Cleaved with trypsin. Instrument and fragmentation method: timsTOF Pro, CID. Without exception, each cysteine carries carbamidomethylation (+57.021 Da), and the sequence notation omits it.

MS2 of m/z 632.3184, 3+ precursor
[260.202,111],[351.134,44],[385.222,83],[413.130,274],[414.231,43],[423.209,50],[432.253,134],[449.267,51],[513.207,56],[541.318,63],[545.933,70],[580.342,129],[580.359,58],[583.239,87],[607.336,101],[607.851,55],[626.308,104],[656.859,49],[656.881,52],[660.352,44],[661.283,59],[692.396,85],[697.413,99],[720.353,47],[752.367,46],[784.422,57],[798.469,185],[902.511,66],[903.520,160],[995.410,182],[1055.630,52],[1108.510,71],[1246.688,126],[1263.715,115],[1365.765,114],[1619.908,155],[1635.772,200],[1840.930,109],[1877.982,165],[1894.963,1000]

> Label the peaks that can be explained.
y2 260.202; y4 432.253; y6 697.413; y7 798.469; y8²⁺ 449.267; y12²⁺ 607.336; y13²⁺ 656.881; y14²⁺ 692.396; y16 1619.908; b3 413.130; b5 583.239; b16 1635.772; y4-H2O 414.231; y14-H2O 1365.765; b15-NH3²⁺ 752.367; prec 1894.963

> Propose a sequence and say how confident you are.
1) CDHVAVGTGTVTHKGDIK - 99%

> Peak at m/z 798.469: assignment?
The ion y7 accounts for m/z 798.469: the last 7 residues (THKGDIK), charge 1+.